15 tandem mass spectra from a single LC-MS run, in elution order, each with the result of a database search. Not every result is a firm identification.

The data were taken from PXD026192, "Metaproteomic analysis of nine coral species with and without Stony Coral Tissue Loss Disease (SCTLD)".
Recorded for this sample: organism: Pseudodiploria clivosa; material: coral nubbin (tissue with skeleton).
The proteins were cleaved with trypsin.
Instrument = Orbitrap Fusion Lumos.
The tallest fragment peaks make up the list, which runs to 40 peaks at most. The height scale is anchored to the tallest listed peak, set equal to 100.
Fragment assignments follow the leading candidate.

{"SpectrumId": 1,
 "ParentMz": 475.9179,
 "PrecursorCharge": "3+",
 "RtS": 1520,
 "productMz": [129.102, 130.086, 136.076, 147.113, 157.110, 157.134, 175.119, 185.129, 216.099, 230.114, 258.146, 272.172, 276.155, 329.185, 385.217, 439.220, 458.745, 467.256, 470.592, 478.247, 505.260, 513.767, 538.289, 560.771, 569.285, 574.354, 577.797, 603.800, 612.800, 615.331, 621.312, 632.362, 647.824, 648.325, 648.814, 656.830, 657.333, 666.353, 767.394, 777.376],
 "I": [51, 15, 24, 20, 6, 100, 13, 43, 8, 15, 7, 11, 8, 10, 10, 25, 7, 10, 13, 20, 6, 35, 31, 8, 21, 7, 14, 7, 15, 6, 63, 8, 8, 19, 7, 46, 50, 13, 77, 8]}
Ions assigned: none
Proposed peptide: unassigned

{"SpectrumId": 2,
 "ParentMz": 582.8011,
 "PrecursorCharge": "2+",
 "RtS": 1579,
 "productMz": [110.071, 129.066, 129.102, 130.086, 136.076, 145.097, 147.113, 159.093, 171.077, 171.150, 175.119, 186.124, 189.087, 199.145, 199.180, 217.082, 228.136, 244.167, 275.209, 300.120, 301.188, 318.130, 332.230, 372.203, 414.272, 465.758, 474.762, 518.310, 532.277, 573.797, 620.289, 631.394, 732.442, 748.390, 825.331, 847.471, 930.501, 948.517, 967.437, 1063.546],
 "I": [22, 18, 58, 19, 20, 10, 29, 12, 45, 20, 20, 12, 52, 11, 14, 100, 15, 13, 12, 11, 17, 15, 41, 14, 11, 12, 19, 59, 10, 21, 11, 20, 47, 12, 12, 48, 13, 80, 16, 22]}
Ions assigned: 217.082: b2 | 948.517: y8 | 518.310: y4 | 129.102: y1-H2O | 189.087: a2 | 847.471: y7 | 732.442: y6 | 332.230: y3 | 147.113: y1 | 1063.546: y9 | 573.797: parent-H2O++ | 631.394: y5 | 474.762: y8++ | 130.086: y1-NH3 | 318.130: b3 | 372.203: int. WGK | 930.501: y8-H2O | 186.124: int. GK | 275.209: y2 | 159.093: immonium W | 465.758: y8-H2O++ | 300.120: b3-H2O | 532.277: y9++
Proposed peptide: TN(deam)TDTIWGKK 0.99
Precursor mass error: +4.6 ppm | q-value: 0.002

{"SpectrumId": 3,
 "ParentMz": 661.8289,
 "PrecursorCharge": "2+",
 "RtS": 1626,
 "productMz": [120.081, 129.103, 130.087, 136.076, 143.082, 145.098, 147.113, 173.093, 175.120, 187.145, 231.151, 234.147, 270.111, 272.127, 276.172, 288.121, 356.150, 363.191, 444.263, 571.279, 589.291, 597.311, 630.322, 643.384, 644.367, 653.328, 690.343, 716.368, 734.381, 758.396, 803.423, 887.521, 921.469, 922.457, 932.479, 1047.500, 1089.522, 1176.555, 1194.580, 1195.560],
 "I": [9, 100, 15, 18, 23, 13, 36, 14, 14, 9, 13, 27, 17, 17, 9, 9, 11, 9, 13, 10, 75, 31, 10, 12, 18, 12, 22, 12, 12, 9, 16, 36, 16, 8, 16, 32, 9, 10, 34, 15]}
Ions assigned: none
Proposed peptide: no confident match

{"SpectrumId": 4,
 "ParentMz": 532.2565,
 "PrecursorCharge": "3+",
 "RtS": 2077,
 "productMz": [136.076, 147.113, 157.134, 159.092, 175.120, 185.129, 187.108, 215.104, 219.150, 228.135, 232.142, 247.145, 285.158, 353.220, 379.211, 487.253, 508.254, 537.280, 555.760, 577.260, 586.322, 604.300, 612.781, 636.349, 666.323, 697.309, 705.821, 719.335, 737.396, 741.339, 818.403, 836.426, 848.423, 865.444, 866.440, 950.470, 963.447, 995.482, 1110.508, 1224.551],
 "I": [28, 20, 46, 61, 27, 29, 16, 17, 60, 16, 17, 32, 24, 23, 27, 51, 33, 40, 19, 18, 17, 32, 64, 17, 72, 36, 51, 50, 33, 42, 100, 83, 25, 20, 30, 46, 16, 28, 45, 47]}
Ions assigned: none
Proposed peptide: none found

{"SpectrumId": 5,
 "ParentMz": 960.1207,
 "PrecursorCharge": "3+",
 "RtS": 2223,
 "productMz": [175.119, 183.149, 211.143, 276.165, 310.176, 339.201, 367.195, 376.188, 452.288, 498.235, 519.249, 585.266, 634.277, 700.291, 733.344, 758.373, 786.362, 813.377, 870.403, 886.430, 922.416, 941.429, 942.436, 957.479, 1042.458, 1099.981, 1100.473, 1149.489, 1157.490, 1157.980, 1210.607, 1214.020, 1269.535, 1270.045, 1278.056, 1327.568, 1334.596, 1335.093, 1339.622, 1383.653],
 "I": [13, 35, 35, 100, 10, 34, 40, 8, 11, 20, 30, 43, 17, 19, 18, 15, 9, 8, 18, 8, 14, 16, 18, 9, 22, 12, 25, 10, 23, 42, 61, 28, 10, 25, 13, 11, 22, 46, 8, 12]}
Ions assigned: 276.165: y2 | 1335.093: y23++ 13C | 211.143: b2 | 183.149: a2 | 339.201: int. PLQ | 519.249: y4 | 1214.020: y21++ | 1270.045: y22-NH3++ 13C | 1157.490: y20++ | 1334.596: y23++ | 870.403: y7 | 942.436: y8 13C | 733.344: y6 | 634.277: y5 | 941.429: y8 | 922.416: y24+++ | 1278.056: y22++ | 175.119: y1 | 452.288: b4 | 1269.535: y22-NH3++
Proposed peptide: LPLQIEDASRPETDDEQAHVN(deam)QDTR 0.90
Precursor mass error: +0.9 ppm | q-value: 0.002

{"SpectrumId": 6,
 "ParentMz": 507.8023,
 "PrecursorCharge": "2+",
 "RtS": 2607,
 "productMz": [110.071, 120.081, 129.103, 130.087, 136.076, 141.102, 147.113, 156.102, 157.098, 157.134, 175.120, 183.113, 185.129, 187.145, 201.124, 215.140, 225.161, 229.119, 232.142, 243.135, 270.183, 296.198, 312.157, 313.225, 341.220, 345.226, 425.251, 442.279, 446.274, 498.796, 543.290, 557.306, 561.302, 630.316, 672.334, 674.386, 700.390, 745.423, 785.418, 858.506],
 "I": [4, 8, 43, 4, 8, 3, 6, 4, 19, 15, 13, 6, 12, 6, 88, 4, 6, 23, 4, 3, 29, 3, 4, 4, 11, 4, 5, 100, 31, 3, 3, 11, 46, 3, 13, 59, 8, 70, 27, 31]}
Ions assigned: 201.124: int. IN(deam)-CO | 745.423: y7 | 674.386: y6 | 561.302: y5 | 129.103: a2 | 446.274: y4 | 858.506: y8 | 270.183: b3 | 229.119: int. IN(deam) | 157.098: b2 | 157.134: int. LA-CO | 175.120: y1 | 185.129: int. LA | 341.220: b4 | 187.145: int. TL-CO | 313.225: a4 | 232.142: y2 | 215.140: int. TL | 345.226: y3 | 543.290: y5-H2O | 498.796: parent-H2O++
Proposed peptide: GVLAIN(deam)TLGR 0.50; alternatively GVIAIN(deam)TLGR 0.50
These differ only by I and L, which have the same mass.

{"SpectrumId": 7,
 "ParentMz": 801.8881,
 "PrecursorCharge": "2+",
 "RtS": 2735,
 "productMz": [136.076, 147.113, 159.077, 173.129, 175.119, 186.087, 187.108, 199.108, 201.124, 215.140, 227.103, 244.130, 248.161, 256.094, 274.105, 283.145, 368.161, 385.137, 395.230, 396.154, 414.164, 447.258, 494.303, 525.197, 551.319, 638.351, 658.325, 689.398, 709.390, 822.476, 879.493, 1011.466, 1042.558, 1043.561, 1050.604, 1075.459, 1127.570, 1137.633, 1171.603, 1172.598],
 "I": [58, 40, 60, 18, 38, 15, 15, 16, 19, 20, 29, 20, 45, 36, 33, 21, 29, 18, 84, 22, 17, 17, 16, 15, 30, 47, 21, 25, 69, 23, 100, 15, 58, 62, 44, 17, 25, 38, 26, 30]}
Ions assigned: 879.493: y9 | 395.230: y3 | 709.390: y7 | 1043.561: y10 13C | 159.077: b2 | 136.076: immonium Y | 1042.558: y10 | 638.351: y6 | 248.161: y2 | 147.113: y1 | 256.094: b3-H2O | 274.105: b3 | 1172.598: y11 13C | 551.319: y5 | 1171.603: y11 | 822.476: y8 | 244.130: int. SGV | 414.164: b5-H2O | 494.303: y4
Proposed peptide: SAN(deam)GTEYGLASGVFTK 0.99
Precursor mass error: +2.7 ppm | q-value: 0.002

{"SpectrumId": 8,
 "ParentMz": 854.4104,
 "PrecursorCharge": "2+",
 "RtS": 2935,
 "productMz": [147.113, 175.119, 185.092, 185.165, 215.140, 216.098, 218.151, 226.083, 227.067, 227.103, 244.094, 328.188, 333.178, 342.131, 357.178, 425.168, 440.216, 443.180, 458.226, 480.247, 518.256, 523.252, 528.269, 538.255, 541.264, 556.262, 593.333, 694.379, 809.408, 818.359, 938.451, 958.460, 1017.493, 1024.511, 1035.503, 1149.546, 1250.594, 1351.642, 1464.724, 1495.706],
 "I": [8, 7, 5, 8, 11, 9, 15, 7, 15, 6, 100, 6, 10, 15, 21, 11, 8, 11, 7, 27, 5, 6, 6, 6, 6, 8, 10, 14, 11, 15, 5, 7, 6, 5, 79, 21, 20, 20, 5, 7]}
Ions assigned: 244.094: b2 | 1035.503: y9 | 480.247: y4 | 357.178: b3 | 1149.546: y10 | 1351.642: y12 | 1250.594: y11 | 227.067: b2-NH3 | 342.131: int. PEN(deam) | 218.151: y2 | 694.379: y6 | 443.180: int. PEN(deam)T | 215.140: int. LT | 809.408: y7 | 593.333: y5 | 333.178: y3 | 216.098: a2 | 147.113: y1 | 440.216: b4-H2O | 556.262: int. PEN(deam)TI | 226.083: b2-H2O | 458.226: b4 | 541.264: b5-H2O | 1017.493: y9-H2O | 227.103: int. PE | 518.256: y9++ | 938.451: y8 | 1464.724: y13
Proposed peptide: N(deam)QLTTNPEN(deam)TIFDAK 0.95
Precursor mass error: +3.7 ppm | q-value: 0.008

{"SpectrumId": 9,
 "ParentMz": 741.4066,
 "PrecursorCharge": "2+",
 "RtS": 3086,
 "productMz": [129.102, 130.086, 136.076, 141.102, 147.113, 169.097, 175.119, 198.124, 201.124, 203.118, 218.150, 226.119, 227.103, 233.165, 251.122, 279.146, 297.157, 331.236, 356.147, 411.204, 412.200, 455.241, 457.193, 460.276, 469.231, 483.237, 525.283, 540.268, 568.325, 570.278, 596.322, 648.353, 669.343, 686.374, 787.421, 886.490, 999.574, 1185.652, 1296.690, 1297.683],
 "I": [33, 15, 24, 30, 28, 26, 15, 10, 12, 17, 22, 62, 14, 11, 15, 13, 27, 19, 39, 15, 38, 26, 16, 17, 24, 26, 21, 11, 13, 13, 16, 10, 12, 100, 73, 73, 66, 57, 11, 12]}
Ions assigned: none
Proposed peptide: unknown

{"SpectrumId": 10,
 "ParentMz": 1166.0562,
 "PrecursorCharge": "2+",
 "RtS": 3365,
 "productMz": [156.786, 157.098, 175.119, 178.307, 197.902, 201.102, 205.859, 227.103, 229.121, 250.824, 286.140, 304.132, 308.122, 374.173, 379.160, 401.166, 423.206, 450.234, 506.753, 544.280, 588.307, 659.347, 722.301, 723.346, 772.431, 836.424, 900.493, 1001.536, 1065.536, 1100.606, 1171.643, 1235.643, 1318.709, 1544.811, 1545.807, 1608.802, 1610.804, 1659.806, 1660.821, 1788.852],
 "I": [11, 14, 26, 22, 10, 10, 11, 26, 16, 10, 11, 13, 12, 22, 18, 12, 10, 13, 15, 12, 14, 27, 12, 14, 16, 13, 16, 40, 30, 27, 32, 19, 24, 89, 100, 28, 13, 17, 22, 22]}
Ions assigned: 1545.807: y14-CH4SO 13C | 1544.811: y14-CH4SO | 1001.536: y9-CH4SO | 1171.643: y11-CH4SO | 1065.536: y9 | 1608.802: y14 | 659.347: y6-CH4SO | 1100.606: y10-CH4SO | 175.119: y1 | 1318.709: y12-CH4SO | 1788.852: b17-H2O | 374.173: int. PEF | 1235.643: y11 | 379.160: b4 | 900.493: y8-CH4SO | 772.431: y7-CH4SO | 723.346: y6 | 588.307: y5-CH4SO | 304.132: b3-H2O | 836.424: y7 | 544.280: int. PEFAV | 722.301: b7 | 308.122: int. SYG | 401.166: int. GVED | 286.140: int. GVE | 423.206: y3
Proposed peptide: ASYGVEDPEFAVTQLAQTTM(ox)R selected as M+1 0.90
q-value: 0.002

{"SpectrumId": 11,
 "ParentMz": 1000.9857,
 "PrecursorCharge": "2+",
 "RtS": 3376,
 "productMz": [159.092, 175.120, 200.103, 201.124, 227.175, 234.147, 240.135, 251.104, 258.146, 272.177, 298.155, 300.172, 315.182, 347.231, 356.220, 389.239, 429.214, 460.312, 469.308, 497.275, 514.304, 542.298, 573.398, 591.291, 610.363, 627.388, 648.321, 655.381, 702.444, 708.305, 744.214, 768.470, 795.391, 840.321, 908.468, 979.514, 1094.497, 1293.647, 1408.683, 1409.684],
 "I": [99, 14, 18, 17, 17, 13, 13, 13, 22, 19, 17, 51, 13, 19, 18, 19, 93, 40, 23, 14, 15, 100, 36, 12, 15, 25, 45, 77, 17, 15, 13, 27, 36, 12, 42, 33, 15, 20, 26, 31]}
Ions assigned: 159.092: immonium W | 648.321: y6 | 908.468: y8 | 795.391: y7 | 979.514: y9 | 1409.684: y13 13C | 1408.683: y13 | 1293.647: y12 | 389.239: y3 | 708.305: b5 | 251.104: a2 | 591.291: y5
Proposed peptide: YDWKDSNLALFGSDVE(me)K 0.50; alternatively YDWKDSNLALFGSD(me)VEK 0.25
These differ only in where the modification sits.

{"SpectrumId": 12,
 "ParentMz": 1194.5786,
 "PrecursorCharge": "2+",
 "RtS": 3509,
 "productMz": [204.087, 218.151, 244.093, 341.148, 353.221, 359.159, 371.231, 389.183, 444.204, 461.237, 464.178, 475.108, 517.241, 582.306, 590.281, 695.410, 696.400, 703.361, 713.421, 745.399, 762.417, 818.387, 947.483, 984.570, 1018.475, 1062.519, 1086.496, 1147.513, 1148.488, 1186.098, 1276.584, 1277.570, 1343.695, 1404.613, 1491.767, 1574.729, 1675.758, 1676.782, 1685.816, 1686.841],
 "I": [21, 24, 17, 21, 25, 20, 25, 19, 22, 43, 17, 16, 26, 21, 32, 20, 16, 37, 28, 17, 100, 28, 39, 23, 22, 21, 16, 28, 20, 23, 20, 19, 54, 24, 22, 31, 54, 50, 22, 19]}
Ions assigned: 461.237: y4 | 703.361: y6 | 590.281: y5 | 1147.513: y10 | 713.421: b7 | 818.387: y7 | 353.221: b3-H2O | 371.231: b3 | 218.151: y2 | 1404.613: y12 | 1018.475: y9 | 444.204: y4-NH3 | 695.410: b7-H2O | 696.400: b7-NH3
Proposed peptide: KLEGTIAHMQEEAEDLENEAK selected as M+3 0.99

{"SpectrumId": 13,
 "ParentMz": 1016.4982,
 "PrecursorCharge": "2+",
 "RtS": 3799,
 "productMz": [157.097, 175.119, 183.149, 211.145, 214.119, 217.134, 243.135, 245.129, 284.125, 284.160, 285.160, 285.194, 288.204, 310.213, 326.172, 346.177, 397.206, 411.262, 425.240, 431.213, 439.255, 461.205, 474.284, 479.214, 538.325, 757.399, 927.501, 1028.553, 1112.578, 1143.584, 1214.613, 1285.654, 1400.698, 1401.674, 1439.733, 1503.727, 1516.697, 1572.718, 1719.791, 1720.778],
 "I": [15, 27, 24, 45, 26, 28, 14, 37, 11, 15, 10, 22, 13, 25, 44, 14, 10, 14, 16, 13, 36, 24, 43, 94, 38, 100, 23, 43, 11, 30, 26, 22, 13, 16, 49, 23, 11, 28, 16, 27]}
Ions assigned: 757.399: y6 | 1028.553: y9 | 474.284: y3 | 1143.584: y10 | 1572.718: y15 | 175.119: y1 | 214.119: b3 | 1214.613: y11 | 927.501: y8 | 1285.654: y12 | 1719.791: y16 | 157.097: b2 | 1400.698: y13 | 284.125: int. PAD | 397.206: int. IPAD
Proposed peptide: GVGVFGN(deam)DAADTGIPADIWR 0.90
Precursor mass error: +5.9 ppm

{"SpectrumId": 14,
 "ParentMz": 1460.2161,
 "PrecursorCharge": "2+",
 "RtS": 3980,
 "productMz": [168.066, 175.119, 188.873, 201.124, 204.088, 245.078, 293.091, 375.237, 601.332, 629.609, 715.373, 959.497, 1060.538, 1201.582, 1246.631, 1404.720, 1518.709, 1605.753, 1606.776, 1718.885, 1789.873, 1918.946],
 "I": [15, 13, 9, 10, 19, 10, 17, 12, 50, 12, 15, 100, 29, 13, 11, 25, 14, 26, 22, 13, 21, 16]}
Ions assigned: 959.497: y8 | 601.332: y5 | 1060.538: y9 | 1605.753: y14 | 1789.873: y16 | 715.373: y6 | 1518.709: y13 | 175.119: y1 | 1201.582: b12 | 375.237: y3 | 1246.631: y10 | 245.078: int. N(deam)E | 201.124: int. IS
Proposed peptide: SGAISTN(deam)ELQQALSNGTWTPFNPETVR 0.40; alternatively SGAISTNELQQ(deam)ALSNGTWTPFNPETVR 0.30; alternatively SGAISTNELQ(deam)QALSNGTWTPFNPETVR 0.10; alternatively SGAISTNELQQALSNGTWTPFNPETVR selected as M+1 0.10
A deamidated peptide is hard to tell from a heavier isotope of the unmodified one.

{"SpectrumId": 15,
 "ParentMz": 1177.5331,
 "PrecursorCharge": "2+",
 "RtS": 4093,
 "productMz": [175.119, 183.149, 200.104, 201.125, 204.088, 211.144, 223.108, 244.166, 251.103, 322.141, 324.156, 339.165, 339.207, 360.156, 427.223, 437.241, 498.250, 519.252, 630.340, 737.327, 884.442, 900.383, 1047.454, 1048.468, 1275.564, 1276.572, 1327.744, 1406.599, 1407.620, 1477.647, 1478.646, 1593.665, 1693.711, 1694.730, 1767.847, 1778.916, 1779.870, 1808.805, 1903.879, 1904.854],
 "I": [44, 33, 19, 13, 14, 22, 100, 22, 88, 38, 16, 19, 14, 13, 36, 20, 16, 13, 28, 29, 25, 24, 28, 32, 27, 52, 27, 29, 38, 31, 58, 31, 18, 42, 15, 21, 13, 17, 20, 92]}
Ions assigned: 223.108: a2 | 251.103: b2 | 1478.646: y12 13C | 1276.572: y10 13C | 175.119: y1 | 322.141: b3 | 1477.647: y12 | 737.327: y6 | 1406.599: y11 | 1047.454: y8 | 1275.564: y10 | 900.383: y7 | 1903.879: y16 | 1693.711: y14 | 519.252: y4 | 360.156: int. MVE
Proposed peptide: SYAQPLTDAMVEFYSMSQER selected as M+1 0.98
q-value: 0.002